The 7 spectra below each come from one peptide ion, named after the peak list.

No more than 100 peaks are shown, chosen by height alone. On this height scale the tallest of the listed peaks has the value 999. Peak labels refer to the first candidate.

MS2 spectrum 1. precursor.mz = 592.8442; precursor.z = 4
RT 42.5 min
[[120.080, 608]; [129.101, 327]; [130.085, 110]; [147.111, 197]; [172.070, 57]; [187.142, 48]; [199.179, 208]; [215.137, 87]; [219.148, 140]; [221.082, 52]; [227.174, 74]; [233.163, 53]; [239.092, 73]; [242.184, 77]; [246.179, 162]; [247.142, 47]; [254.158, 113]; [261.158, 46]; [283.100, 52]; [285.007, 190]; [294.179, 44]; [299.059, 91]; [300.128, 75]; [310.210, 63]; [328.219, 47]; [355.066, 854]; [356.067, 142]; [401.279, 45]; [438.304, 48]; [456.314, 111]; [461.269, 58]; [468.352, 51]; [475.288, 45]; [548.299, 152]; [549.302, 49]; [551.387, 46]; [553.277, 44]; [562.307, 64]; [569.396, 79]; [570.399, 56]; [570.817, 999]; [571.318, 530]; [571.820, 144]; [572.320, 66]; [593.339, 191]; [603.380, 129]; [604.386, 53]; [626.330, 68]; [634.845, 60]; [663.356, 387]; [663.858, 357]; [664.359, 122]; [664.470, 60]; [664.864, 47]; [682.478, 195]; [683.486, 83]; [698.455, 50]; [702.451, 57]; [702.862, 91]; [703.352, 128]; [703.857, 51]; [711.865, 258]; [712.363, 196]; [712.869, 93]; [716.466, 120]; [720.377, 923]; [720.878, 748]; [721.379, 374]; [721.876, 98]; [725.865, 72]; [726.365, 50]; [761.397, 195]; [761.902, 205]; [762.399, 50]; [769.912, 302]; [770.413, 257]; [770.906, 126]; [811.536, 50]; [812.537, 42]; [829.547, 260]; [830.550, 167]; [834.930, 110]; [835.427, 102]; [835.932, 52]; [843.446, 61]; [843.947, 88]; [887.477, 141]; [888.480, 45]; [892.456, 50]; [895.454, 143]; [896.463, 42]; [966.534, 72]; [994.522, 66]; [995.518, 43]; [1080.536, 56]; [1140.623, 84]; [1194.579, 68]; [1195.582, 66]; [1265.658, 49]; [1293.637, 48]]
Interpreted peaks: 120.080 F immonium, 129.101 y1-H2O, 130.085 y1-NH3, 147.111 y1, 172.070 internal-NG, 187.142 internal-LT-CO, 199.179 a2, 215.137 internal-LT, 219.148 internal-FV-CO, 227.174 b2, 233.163 internal-LF-CO, 242.184 internal-LK, 246.179 y2, 247.142 internal-FV, 254.158 internal-PR, 261.158 internal-LF, 300.128 internal-NGQ, 310.210 internal-LTL-H2O, 328.219 internal-LTL, 456.314 internal-LKLT, 461.269 y4, 468.352 b4, 475.288 internal-LTLF, 548.299 y5, 549.302 y5 13C, 551.387 b5-H2O, 562.307 y10-NH3++, 569.396 b5, 570.399 b5 13C, 570.817 y10++, 571.318 y10++ 13C, 571.820 y10++ 13C2, 572.320 y10++ 13C3, 593.339 internal-PRPLE, 626.330 y11-NH3++, 634.845 y11++, 663.356 y12++, 663.858 y12++ 13C, 664.359 y12++ 13C2, 664.470 b6-H2O, 664.864 y12++ 13C3, 682.478 b6, 683.486 b6 13C, 711.865 y13-NH3++, 712.363 y13-NH3++ 13C, 712.869 y13-NH3++ 13C2, 720.377 y13++, 720.878 y13++ 13C, 721.379 y13++ 13C2, 721.876 y13++ 13C3, 761.397 y14-NH3++, 761.902 y14-NH3++ 13C, 762.399 y14-NH3++ 13C2, 769.912 y14++, 770.413 y14++ 13C, 811.536 b7-H2O, 812.537 b7-H2O 13C, 829.547 b7, 830.550 b7 13C, 834.930 y15-NH3++, 835.427 y15-NH3++ 13C, 835.932 y15-NH3++ 13C2, 843.446 y15++, 843.947 y15++ 13C, 887.477 y8, 888.480 y8 13C, 1140.623 y10
Peptide matches:
1. ILKLTLFVNGQPRPLESSQVK picked at isotope +1 (strong)
Modified residues: none
Explained intensity: 78%
Stretches of unproven order: K3-L4, P12-R13, P14-E16, S18-Q19

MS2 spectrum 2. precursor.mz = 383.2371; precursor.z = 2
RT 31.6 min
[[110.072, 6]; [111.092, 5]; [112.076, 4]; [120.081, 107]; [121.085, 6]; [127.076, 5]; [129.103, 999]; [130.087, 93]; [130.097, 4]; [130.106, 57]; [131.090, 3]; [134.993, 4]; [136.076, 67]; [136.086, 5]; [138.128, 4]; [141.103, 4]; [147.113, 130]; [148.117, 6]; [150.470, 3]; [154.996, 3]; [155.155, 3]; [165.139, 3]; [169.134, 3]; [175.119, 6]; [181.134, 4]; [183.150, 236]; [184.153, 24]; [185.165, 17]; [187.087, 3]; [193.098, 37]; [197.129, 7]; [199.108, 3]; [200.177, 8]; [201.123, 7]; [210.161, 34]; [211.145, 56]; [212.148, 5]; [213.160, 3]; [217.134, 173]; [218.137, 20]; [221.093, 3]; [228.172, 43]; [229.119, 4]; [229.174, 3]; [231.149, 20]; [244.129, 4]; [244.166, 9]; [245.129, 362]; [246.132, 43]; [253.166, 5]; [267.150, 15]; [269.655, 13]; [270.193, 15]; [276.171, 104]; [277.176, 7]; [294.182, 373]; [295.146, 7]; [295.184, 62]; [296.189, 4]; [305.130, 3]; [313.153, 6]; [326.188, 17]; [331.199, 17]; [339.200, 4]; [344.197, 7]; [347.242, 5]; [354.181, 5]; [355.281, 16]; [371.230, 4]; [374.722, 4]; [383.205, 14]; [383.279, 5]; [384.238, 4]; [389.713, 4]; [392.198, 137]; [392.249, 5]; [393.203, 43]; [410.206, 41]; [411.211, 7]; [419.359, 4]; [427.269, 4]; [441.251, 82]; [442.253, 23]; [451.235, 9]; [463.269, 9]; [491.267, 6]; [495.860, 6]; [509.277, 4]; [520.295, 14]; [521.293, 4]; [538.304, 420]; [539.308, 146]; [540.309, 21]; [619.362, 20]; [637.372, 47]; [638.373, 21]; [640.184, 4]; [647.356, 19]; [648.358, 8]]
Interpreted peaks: 120.081 F immonium, 121.085 F immonium 13C, 129.103 y1-H2O, 130.087 y1-NH3, 130.106 y1-H2O 13C, 131.090 y1-NH3 13C, 147.113 y1, 148.117 y1 13C, 200.177 a2, 210.161 b2-H2O, 211.145 b2-NH3, 212.148 b2-NH3 13C, 228.172 b2, 229.174 b2 13C, 269.655 y4++, 276.171 y2-H2O, 277.176 y2-H2O 13C, 294.182 y2, 295.184 y2 13C, 296.189 y2 13C2, 344.197 internal-VPF, 374.722 precursor-NH3++, 392.198 internal-PFF, 393.203 internal-PFF 13C, 441.251 y3, 442.253 y3 13C, 491.267 internal-VPFF, 520.295 y4-H2O, 538.304 y4, 539.308 y4 13C, 540.309 y4 13C2, 619.362 b5, 637.372 y5, 638.373 y5 13C
Peptide matches:
1. KVPFFK (very strong)
Modified residues: none
Explained intensity: 69%
Stretches of unproven order: none

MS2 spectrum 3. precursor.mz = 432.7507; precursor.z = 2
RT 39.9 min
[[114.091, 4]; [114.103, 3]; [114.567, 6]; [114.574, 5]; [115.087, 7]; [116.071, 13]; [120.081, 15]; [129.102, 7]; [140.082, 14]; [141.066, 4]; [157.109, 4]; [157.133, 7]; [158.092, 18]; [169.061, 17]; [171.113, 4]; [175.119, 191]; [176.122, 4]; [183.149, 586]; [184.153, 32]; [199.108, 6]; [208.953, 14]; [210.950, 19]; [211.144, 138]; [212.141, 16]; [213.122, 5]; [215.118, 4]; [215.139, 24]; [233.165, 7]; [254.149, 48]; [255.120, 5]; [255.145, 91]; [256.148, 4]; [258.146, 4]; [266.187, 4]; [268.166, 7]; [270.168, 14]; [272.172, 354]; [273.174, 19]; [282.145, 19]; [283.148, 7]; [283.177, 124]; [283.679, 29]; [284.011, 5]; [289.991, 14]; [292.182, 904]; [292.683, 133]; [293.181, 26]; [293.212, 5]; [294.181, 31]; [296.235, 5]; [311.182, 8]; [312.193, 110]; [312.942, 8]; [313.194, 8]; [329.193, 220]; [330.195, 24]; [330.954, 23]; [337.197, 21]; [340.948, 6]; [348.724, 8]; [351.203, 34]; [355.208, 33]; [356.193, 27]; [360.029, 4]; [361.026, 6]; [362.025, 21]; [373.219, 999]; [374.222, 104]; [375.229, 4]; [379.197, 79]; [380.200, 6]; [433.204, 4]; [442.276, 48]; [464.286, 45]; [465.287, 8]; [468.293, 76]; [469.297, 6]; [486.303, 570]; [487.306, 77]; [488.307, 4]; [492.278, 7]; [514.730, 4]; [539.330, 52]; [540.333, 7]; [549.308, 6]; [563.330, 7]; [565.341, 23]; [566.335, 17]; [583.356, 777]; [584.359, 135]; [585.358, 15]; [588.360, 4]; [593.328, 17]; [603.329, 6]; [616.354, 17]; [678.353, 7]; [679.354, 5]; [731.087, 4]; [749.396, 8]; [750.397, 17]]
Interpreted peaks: 141.066 a2, 157.109 y1-H2O, 158.092 y1-NH3, 169.061 b2, 171.113 internal-GL, 175.119 y1, 176.122 y1 13C, 183.149 internal-LP-CO, 184.153 internal-LP-CO 13C, 199.108 internal-TP, 211.144 internal-LP, 215.139 internal-IT, 254.149 a3, 255.145 y2-NH3, 256.148 y2-NH3 13C, 268.166 internal-GLP, 272.172 y2, 273.174 y2 13C, 282.145 b3, 283.148 b3 13C, 283.177 y5-H2O++, 283.679 y5-H2O++ 13C, 292.182 y5++, 292.683 y5++ 13C, 294.181 internal-PIT-H2O, 312.193 internal-PIT, 313.194 internal-PIT 13C, 348.724 y6++, 351.203 a4, 355.208 y3-H2O, 356.193 y3-NH3, 373.219 y3, 374.222 y3 13C, 375.229 y3 13C2, 379.197 b4, 380.200 b4 13C, 464.286 a5, 465.287 a5 13C, 468.293 y4-H2O, 469.297 y4-H2O 13C, 486.303 y4, 487.306 y4 13C, 488.307 y4 13C2, 492.278 b5, 565.341 y5-H2O, 566.335 y5-NH3, 583.356 y5, 584.359 y5 13C, 585.358 y5 13C2, 593.328 b6
Peptide matches:
1. (pyro)-QGLPITPR (very strong)
Modified residues: cyclisation to pyroglutamate on the N-terminus
Explained intensity: 89%
Stretches of unproven order: Q1-G2

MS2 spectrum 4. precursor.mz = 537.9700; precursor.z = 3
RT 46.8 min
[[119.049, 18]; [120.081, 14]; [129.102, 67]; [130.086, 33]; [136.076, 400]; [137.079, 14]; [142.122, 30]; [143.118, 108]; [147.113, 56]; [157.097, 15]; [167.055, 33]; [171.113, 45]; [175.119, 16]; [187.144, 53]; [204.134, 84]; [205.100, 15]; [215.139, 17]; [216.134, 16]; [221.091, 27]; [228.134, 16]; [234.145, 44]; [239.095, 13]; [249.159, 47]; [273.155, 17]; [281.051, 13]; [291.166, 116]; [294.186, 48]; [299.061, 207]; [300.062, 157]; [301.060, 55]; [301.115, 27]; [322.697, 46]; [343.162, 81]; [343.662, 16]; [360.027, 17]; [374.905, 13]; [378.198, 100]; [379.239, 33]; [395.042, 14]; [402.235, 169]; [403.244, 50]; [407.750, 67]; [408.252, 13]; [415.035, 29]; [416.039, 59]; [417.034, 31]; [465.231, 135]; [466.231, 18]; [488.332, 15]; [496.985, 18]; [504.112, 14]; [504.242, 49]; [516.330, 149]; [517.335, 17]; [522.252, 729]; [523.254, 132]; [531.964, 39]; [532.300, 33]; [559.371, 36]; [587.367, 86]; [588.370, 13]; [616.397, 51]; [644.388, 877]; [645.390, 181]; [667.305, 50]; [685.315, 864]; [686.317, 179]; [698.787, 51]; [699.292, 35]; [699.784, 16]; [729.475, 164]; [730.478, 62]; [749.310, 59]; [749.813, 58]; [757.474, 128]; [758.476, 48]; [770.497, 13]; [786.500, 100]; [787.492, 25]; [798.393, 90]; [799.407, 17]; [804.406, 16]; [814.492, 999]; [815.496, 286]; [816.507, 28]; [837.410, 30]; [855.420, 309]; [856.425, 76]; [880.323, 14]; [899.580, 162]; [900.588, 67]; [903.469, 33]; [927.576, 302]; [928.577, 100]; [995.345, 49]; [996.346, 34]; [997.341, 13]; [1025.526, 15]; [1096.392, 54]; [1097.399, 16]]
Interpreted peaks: 120.081 b2-NH3++, 129.102 y1-H2O, 130.086 y1-NH3, 136.076 Y immonium, 137.079 Y immonium 13C, 143.118 internal-GL-CO, 147.113 y1, 171.113 internal-GL, 204.134 y2, 221.091 internal-YG, 228.134 internal-GLG, 273.155 y3-H2O, 291.166 y3, 294.186 b5++, 322.697 b6++, 343.162 y7++, 343.662 y7++ 13C, 378.198 y4, 379.239 b7++, 403.244 b3, 407.750 b8++, 408.252 b8++ 13C, 465.231 y5, 466.231 y5 13C, 488.332 a4, 504.242 y6-H2O, 516.330 b4, 517.335 b4 13C, 522.252 y6, 523.254 y6 13C, 531.964 precursor-H2O+++, 532.300 precursor-H2O+++ 13C, 559.371 a5, 587.367 b5, 588.370 b5 13C, 616.397 a6, 644.388 b6, 645.390 b6 13C, 667.305 y7-H2O, 685.315 y7, 686.317 y7 13C, 729.475 a7, 730.478 a7 13C, 757.474 b7, 758.476 b7 13C, 786.500 a8, 798.393 y8, 814.492 b8, 815.496 b8 13C, 837.410 y9-H2O, 855.420 y9, 856.425 y9 13C, 899.580 a9, 900.588 a9 13C, 927.576 b9, 928.577 b9 13C, 1025.526 y11
Peptide matches:
1. RVFIAGLGLYGSSSGK (strong)
Modified residues: none
Explained intensity: 83%
Stretches of unproven order: R1-F3

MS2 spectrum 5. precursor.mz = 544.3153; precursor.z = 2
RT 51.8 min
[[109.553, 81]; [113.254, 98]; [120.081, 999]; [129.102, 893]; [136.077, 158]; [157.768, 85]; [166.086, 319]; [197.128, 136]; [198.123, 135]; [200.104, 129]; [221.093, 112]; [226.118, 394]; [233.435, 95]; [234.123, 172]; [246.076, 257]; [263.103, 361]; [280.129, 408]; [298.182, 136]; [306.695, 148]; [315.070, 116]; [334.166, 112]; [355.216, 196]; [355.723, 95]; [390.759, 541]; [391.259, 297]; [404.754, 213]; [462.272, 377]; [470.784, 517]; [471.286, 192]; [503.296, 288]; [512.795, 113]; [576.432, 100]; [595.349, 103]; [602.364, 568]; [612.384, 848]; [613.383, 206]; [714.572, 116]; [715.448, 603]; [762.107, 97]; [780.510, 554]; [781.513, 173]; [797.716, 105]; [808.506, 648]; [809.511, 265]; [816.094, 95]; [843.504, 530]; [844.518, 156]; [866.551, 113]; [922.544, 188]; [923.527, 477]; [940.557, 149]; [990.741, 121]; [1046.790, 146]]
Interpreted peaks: 120.081 F immonium, 462.272 y9-NH3++, 470.784 y9++, 471.286 y9++ 13C, 503.296 y5, 602.364 y6, 715.448 y7, 843.504 y8, 922.544 y9-H2O, 923.527 y9-NH3, 940.557 y9
Peptide matches:
1. FPQIVSVAAR (strong)
2. KLRVDPVNF (very weak)
More than one sequence is compatible with the scan.
Modified residues: none
Explained intensity: 34%
Stretches of unproven order: S6-R10

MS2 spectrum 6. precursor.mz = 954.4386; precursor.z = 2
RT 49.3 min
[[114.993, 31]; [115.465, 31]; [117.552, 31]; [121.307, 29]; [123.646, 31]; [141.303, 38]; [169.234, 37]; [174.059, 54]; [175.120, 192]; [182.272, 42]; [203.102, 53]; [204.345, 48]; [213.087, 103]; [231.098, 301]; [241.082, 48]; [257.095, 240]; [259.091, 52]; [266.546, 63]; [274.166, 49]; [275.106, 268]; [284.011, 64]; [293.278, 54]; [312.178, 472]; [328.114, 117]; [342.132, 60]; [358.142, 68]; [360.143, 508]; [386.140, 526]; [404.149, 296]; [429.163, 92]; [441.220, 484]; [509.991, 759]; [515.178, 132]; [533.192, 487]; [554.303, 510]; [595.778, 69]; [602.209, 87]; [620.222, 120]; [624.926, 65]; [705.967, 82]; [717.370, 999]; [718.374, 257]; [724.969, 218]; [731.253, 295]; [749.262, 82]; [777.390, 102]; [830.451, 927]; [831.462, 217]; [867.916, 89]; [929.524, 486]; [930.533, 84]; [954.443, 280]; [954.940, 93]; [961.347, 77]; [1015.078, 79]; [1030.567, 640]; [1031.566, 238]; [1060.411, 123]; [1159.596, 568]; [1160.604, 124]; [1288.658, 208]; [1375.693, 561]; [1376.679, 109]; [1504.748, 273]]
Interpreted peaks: 174.059 b1, 175.120 y1, 203.102 internal-TE-CO, 213.087 internal-TE-H2O, 231.098 internal-TE, 241.082 internal-EE-H2O, 257.095 b2-H2O, 259.091 internal-EE, 275.106 b2, 312.178 y2, 342.132 internal-TEE-H2O, 360.143 internal-TEE, 386.140 b3-H2O, 404.149 b3, 441.220 y3, 515.178 b4-H2O, 533.192 b4, 554.303 y4, 602.209 b5-H2O, 620.222 b5, 717.370 y5, 718.374 y5 13C, 731.253 b6-H2O, 749.262 b6, 830.451 y6, 867.916 y14++, 929.524 y7, 930.533 y7 13C, 954.443 precursor++, 954.940 precursor++ 13C, 961.347 b8-H2O, 1030.567 y8, 1031.566 y8 13C, 1060.411 b9-H2O, 1159.596 y9, 1160.604 y9 13C, 1288.658 y10, 1375.693 y11, 1504.748 y12
Peptide matches:
1. (ac)-MTEESEETVLYIEHR (very strong)
Modified residues: acetylation on the N-terminus
Explained intensity: 82%
Stretches of unproven order: none

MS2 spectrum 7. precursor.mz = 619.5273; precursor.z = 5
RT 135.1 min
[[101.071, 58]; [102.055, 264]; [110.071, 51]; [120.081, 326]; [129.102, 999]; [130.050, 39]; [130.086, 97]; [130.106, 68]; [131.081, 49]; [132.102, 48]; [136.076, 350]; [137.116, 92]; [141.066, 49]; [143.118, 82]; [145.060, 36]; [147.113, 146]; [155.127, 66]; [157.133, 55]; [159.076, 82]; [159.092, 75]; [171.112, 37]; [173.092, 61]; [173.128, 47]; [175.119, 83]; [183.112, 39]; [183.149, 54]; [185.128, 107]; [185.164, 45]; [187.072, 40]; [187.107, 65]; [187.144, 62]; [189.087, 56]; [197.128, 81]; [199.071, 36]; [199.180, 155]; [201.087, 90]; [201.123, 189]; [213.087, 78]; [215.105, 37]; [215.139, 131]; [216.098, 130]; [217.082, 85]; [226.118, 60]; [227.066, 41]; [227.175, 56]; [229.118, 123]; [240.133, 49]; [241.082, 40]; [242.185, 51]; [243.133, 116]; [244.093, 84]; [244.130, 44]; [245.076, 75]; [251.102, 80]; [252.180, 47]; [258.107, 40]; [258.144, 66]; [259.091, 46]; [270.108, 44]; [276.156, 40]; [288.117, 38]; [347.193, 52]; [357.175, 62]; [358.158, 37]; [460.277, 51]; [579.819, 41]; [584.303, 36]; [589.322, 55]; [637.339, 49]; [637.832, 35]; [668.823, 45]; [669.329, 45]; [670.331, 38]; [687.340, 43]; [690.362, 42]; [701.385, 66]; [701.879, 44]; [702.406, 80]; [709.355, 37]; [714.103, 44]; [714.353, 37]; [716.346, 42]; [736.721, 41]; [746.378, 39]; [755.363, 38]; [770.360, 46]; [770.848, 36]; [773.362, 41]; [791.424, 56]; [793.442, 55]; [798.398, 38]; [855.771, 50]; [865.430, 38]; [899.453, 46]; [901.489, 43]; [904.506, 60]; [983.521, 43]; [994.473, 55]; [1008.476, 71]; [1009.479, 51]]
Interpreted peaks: 101.071 Q immonium, 102.055 E immonium, 129.102 y1-H2O, 130.086 y1-NH3, 130.106 y1-H2O 13C, 136.076 Y immonium, 147.113 y1, 242.185 b2, 258.144 y2-H2O, 276.156 y2, 347.193 y3, 460.277 y4, 579.819 y10++, 589.322 y5, 637.339 y11++, 701.385 y12++, 702.406 y6, 736.721 y19+++, 755.363 b20+++, 773.362 b7, 793.442 y14++, 855.771 y22+++, 901.489 y16++
Peptide matches:
1. LKGTEDELDKYSEALKDAQEKLELAEK (very strong)
Modified residues: none
Explained intensity: 36%
Stretches of unproven order: L1-K2, G3-E5, D6-E7, D9-Y11, S12-E13, A14-L15, A18-E20

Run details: Organism: Homo sapiens. Cleaved with trypsin. Fragmentation | HCD.